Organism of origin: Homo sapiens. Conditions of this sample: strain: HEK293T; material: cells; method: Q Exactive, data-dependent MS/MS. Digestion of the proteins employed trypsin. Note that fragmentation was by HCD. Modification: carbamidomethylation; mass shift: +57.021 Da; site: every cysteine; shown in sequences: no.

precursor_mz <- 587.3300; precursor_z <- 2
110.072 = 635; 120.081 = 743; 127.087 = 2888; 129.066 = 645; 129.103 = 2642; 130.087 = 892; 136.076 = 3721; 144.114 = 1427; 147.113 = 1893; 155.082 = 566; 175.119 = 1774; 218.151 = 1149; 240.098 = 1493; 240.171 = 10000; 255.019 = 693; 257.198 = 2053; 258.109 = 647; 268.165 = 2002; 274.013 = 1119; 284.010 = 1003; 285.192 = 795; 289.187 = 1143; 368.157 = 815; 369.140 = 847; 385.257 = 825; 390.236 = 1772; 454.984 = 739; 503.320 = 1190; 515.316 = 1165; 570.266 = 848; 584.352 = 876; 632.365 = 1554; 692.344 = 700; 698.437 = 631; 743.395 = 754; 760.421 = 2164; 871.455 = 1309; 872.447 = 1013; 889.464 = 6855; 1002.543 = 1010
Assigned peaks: 147.113 [y1 +K], 218.151 [y2 +A], 289.187 [y3 +A], 390.236 [y4 +T], 503.320 [y5 +L], 632.365 [y6 +E], 760.421 [y7 +Q], 889.464 [y8 +E], 1002.543 [y9 +I], 285.192 [b2 +[Carbamyl]-KI], 129.103 [y1-H2O], 130.087 [y1-NH3], 743.395 [y7-NH3], 871.455 [y8-H2O], 872.447 [y8-NH3], 268.165 [b2-NH3], 144.114 [a1], 257.198 [a2], 240.098 [EQ-H2O internal], 258.109 [EQ internal]
Proposed sequence: [Carbamyl]-KIEQELTAAK (98%)
Elemental formula: C50H88N14O18
Monoisotopic mass: 1172.6401 Da
Error: +4.5 ppm
Cleavages seen: 9 of 9
From protein: Charged multivesicular body protein 4b (CHMP4B, Q9H444)
Location: 46-55
Species: Homo sapiens